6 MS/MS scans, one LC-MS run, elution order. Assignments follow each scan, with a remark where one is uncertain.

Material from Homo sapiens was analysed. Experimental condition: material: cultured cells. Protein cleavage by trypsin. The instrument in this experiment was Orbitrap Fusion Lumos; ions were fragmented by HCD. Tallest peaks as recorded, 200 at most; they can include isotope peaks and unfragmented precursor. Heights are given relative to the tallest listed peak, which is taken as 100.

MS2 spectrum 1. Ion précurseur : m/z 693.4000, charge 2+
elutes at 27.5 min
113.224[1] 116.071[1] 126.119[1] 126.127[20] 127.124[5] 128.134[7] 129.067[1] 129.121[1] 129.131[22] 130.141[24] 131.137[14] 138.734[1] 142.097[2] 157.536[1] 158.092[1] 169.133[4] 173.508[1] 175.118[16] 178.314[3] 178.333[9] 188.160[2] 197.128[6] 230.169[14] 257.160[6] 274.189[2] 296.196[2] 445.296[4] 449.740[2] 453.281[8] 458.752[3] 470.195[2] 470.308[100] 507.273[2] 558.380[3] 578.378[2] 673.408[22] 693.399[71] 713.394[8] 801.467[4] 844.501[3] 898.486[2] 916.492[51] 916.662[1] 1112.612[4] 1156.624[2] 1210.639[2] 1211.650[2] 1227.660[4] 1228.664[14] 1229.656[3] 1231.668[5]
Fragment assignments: 470.308 -> y4 | 693.399 -> prec++ | 916.492 -> b6 | 130.141 -> reporter | 129.131 -> reporter | 673.408 -> b4 | 126.127 -> reporter | 175.118 -> y1 | 131.137 -> reporter | 230.169 -> intact tag | 713.394 -> y6 | 453.281 -> y4-NH3 | 128.134 -> reporter | 257.160 -> y2-NH3 | 197.128 -> internal PV | 127.124 -> reporter | 445.296 -> b2 | 169.133 -> internal PV-CO | 801.467 -> b5 | 1112.612 -> b8 | 558.380 -> b3 | 458.752 -> b6++ | 898.486 -> b6-H2O | 274.189 -> y2 | 296.196 -> internal PVV | 507.273 -> b7++ | 449.740 -> b6-H2O++ | 126.119 -> reporter | 158.092 -> y1-NH3
Best match: (tmt)-KSLDQDPVVR
Estimated probability: 80%
Not ruled out: K(tmt)SLDQDPVVR (prob. 15%)
These differ only in where the modification sits.
Measured neutral mass: 1384.785 Da

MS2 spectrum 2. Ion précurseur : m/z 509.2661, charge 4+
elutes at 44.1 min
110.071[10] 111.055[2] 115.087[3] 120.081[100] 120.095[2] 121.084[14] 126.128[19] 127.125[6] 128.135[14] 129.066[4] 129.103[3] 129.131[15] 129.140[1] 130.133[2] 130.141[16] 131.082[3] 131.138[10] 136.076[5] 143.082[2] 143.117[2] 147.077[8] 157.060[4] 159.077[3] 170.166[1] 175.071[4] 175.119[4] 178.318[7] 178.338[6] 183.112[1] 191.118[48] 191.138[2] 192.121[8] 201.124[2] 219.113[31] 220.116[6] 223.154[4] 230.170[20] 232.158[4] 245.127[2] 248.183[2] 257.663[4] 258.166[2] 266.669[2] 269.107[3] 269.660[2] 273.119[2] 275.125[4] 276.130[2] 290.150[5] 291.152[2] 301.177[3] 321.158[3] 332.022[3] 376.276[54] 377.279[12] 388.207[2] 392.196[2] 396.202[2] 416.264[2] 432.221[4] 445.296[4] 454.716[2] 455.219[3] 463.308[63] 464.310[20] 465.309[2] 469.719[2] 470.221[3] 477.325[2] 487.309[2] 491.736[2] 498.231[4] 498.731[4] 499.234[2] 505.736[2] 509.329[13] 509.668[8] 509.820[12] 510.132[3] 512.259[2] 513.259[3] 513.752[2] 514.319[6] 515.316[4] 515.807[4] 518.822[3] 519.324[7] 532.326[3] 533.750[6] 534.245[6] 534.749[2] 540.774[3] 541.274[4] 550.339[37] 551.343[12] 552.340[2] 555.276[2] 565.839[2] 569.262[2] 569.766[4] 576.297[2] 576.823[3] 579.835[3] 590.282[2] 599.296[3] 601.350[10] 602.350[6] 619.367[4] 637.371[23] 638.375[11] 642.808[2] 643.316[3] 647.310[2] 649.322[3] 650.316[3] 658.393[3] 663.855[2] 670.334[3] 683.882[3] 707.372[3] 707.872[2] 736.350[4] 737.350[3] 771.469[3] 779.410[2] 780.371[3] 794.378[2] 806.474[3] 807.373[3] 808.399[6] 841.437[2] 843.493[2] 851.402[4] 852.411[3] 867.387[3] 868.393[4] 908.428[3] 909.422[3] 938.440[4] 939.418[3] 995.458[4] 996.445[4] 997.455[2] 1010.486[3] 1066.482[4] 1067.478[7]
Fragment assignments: 120.081 -> imm(F) | 463.308 -> y2 | 376.276 -> y1 | 191.118 -> a2 | 550.339 -> y3 | 219.113 -> b2 | 637.371 -> y4 | 230.170 -> intact tag | 464.310 -> y2 isotope | 126.128 -> reporter | 130.141 -> reporter | 129.131 -> reporter | 121.084 -> imm(F) isotope | 128.135 -> reporter | 551.343 -> y3 isotope | 377.279 -> y1 isotope | 638.375 -> y4 isotope | 131.138 -> reporter | 110.071 -> imm(H) | 192.121 -> a2 isotope | 147.077 -> internal SS-CO | 127.125 -> reporter | 220.116 -> b2 isotope | 290.150 -> b3 | 129.066 -> internal AG | 175.071 -> internal SS | 445.296 -> y2-H2O | 275.125 -> internal HH | 619.367 -> y4-H2O | 223.154 -> y2-H2O++ | 569.766 -> b11-H2O++ | 232.158 -> y2++ | 157.060 -> internal SS-H2O | 532.326 -> y3-H2O | 159.077 -> internal AS | 269.107 -> internal HM | 115.087 -> internal AA-CO | 131.082 -> internal AS-CO | 201.124 -> internal LS | 388.207 -> internal LHH | 273.119 -> internal ASGG | 266.669 -> y3-H2O++ | 291.152 -> b3 isotope | 130.133 -> reporter | 276.130 -> internal HH isotope | 143.082 -> internal AA | 183.112 -> internal LS-H2O | 129.140 -> reporter
Best match: FAASGGFLHHMAGLSSSK(tmt)
Estimated probability: 90%
Elemental formula: C88[13C]4H141N24[15N]O25S
Error: -0.1 ppm
Measured neutral mass: 2033.035 Da

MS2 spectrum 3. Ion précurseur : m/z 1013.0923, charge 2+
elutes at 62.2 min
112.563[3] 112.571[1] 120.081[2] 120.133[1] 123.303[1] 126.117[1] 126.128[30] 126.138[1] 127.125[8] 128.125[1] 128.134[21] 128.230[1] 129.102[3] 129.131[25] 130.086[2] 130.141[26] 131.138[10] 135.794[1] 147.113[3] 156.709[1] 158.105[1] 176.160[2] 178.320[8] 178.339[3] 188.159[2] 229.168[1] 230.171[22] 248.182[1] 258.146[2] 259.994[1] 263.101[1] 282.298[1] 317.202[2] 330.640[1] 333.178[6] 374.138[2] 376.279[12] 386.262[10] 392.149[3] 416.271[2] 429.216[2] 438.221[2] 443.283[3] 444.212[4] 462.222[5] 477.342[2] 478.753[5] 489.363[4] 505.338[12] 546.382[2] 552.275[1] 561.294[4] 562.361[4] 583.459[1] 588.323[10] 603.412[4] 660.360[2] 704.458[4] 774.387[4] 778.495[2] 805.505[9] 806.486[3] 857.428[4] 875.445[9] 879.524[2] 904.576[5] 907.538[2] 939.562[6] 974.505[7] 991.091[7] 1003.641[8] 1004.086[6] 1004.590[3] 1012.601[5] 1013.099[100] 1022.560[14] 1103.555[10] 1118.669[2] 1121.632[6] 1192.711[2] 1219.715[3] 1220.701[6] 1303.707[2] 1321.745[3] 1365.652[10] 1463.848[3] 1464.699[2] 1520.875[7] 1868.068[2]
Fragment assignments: 1013.099 -> prec++ | 126.128 -> reporter | 130.141 -> reporter | 129.131 -> reporter | 230.171 -> intact tag | 128.134 -> reporter | 1022.560 -> b7 | 376.279 -> y1 | 505.338 -> b2 | 131.138 -> reporter | 805.505 -> y5 | 127.125 -> reporter | 1003.641 -> y7 | 1520.875 -> y12 | 1121.632 -> b8 | 1004.086 -> prec-H2O++ | 1220.701 -> b9 | 939.562 -> y13++ | 904.576 -> y6 | 562.361 -> b3 | 603.412 -> y3 | 704.458 -> y4 | 489.363 -> y2 | 1219.715 -> y9 | 1463.848 -> y11 | 806.486 -> b5 | 1321.745 -> b10 | 1004.590 -> prec-H2O++ isotope | 1118.669 -> y8 | 120.081 -> imm(F) | 907.538 -> b6 | 1192.711 -> a9 | 477.342 -> a2 | 126.117 -> reporter | 128.125 -> reporter
Best match: FK(tmt)GPFTDVVTTNLK(tmt)
Estimated probability: 99%
Elemental formula: C89[13C]8H155N19[15N]2O25
Error: -0.6 ppm
Measured neutral mass: 2024.170 Da

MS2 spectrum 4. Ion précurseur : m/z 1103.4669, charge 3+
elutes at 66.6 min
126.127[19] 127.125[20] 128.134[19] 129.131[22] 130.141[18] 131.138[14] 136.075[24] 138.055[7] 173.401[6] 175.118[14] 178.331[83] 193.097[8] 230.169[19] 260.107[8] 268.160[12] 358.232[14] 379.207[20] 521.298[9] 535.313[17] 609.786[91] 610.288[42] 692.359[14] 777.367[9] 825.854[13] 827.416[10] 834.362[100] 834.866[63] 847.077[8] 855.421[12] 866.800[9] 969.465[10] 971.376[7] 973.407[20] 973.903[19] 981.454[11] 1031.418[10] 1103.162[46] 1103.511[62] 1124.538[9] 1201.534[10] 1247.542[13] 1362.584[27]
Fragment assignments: 834.362 -> y15++ | 609.786 -> y11++ | 834.866 -> y15++ isotope | 610.288 -> y11++ isotope | 1362.584 -> b12 | 136.075 -> imm(Y) | 129.131 -> reporter | 127.125 -> reporter | 379.207 -> y3 | 973.407 -> y17++ | 126.127 -> reporter | 973.903 -> y17++ isotope | 128.134 -> reporter | 230.169 -> intact tag | 130.141 -> reporter | 535.313 -> y4 | 358.232 -> b2 | 131.138 -> reporter | 692.359 -> b6 | 175.118 -> y1 | 1247.542 -> b11 | 825.854 -> y15-NH3++ | 268.160 -> y4++ | 855.421 -> b7 | 981.454 -> y9-NH3 | 1201.534 -> y11-NH3 | 969.465 -> b9 | 777.367 -> y7-NH3 | 521.298 -> b3
Best match: (tmt)-GAYGGGYGGYDDYN(deam)GYNDGYGFGSDRFGR selected as M+1
Estimated probability: 90%
Elemental formula: C144[13C]4H192N37[15N]O50
Measured neutral mass: 3307.379 Da (M+1 peak)

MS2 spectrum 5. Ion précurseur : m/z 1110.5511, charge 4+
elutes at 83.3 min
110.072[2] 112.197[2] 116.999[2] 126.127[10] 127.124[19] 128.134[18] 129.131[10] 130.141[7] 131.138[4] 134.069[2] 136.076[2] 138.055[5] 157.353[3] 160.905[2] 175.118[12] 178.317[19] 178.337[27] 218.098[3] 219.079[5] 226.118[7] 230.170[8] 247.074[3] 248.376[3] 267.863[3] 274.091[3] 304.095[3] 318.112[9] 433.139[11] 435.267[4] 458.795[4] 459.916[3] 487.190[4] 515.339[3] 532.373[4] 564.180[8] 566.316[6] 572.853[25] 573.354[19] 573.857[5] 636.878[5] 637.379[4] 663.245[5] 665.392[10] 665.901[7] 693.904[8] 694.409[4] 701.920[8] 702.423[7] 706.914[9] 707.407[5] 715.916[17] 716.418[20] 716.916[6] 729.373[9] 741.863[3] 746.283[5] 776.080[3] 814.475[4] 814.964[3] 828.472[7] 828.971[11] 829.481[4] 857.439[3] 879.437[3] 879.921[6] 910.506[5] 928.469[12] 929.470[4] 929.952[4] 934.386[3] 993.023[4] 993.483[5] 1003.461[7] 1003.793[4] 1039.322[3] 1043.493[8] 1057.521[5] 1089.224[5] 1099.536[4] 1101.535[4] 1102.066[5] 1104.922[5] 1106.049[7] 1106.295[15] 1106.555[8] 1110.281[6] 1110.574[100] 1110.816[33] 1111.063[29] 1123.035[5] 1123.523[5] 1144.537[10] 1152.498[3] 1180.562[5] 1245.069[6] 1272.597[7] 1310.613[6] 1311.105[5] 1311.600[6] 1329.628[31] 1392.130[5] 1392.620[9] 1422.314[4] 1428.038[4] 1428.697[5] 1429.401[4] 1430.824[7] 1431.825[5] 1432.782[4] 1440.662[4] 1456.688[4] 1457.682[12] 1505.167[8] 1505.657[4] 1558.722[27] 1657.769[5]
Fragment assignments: 572.853 -> b6++ | 716.418 -> b9++ isotope | 127.124 -> reporter | 573.354 -> b6++ isotope | 128.134 -> reporter | 715.916 -> b9++ | 1106.295 -> prec-NH3++++ isotope | 175.118 -> y1 | 828.971 -> b11++ isotope | 665.392 -> b8++ | 129.131 -> reporter | 126.127 -> reporter | 706.914 -> b9-H2O++ | 1392.620 -> y19++ isotope | 230.170 -> intact tag | 1106.555 -> prec-NH3++++ 2nd isotope | 828.472 -> b11++ | 1430.824 -> b9 | 130.141 -> reporter | 1003.461 -> y21+++ | 1106.049 -> prec-NH3++++ | 716.916 -> b9++ 2nd isotope | 1245.069 -> y17++ | 879.921 -> y11++ | 1123.523 -> y15++ | 636.878 -> b7++ | 1431.825 -> b9 isotope | 573.857 -> b6++ 2nd isotope | 1392.130 -> y19++ | 993.483 -> y13++ | 458.795 -> b4++ | 637.379 -> b7++ isotope | 532.373 -> y2 | 131.138 -> reporter | 1003.793 -> y21+++ isotope | 741.863 -> y9++ | 515.339 -> b5++ | 136.076 -> imm(Y)
Best match: (tmt)-SLK(tmt)ELDQGTPQYMENMEQVFEQC(cam)QQ(deam)FEEK(tmt)R selected as M+1
Estimated probability: 25%
Not ruled out: (tmt)-SLK(tmt)ELDQGTPQYMENMEQVFEQ(deam)C(cam)QQFEEK(tmt)R selected as M+1 (prob. 25%); (tmt)-SLK(tmt)ELDQGTPQYMENMEQVFEQC(cam)Q(deam)QFEEK(tmt)R selected as M+1 (prob. 25%); (tmt)-SLK(tmt)ELDQGTPQYMENMEQVFEQC(cam)QQFEEK(tmt)R selected as M+2 (prob. 10%)
Deamidation and a 13C precursor both add about 1 Da.
Measured neutral mass: 4438.175 Da (M+1 peak)

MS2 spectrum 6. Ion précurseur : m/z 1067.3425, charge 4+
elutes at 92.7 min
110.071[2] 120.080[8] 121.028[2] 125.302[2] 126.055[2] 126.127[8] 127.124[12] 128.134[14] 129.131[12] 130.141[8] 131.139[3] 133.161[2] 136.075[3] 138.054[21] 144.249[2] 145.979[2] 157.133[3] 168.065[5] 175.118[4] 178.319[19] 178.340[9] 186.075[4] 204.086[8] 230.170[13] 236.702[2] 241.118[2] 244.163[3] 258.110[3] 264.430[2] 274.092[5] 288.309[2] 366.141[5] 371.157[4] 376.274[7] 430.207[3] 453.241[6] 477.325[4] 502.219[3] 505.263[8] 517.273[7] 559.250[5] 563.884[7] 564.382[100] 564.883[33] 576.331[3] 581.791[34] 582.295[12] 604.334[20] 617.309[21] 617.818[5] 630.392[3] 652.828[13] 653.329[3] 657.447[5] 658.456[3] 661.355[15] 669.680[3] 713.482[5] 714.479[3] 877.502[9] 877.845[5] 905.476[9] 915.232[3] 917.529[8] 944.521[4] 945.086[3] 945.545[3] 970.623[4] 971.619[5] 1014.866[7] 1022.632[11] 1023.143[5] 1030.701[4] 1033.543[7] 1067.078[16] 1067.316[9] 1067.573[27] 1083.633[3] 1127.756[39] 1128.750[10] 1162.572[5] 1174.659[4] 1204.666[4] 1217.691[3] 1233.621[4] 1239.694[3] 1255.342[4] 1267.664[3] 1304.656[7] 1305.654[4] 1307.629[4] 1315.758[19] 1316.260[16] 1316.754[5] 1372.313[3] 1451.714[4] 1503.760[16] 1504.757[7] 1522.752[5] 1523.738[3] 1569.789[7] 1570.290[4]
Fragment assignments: 564.382 -> y6++ | 1127.756 -> y6 | 564.883 -> y6++ isotope | 604.334 -> b4 | 1315.758 -> y18++ | 1316.260 -> y18++ isotope | 1503.760 -> b25-NH3++ | 661.355 -> b5 | 128.134 -> reporter | 230.170 -> intact tag | 127.124 -> reporter | 129.131 -> reporter | 1022.632 -> y12++ | 1128.750 -> y6 isotope | 905.476 -> b7 | 877.502 -> y18+++ | 505.263 -> b3 | 126.127 -> reporter | 130.141 -> reporter | 120.080 -> imm(F) | 1569.789 -> b26++ | 1033.543 -> b8 | 376.274 -> y1 | 1304.656 -> b11 | 877.845 -> y18+++ isotope | 1023.143 -> y12++ isotope | 1522.752 -> b13 | 1162.572 -> b9 | 1316.754 -> y18++ 2nd isotope | 1570.290 -> b26++ isotope | 477.325 -> y2 | 1451.714 -> b12 | 1305.654 -> b11 isotope | 1030.701 -> y5 | 1233.621 -> b10 | 430.207 -> internal GPFQ | 1217.691 -> y16++ | 1372.313 -> y19++ | 131.139 -> reporter | 258.110 -> internal QE
Best match: (tmt)-GSMVGPFQEAAFALPVSGMDK(tmt)PVFTDPPVK(tmt)TK(tmt) selected as M+1
Estimated probability: 99%
Elemental formula: C185[13C]16H318N40[15N]4O52S2
Measured neutral mass: 4265.341 Da (M+1 peak)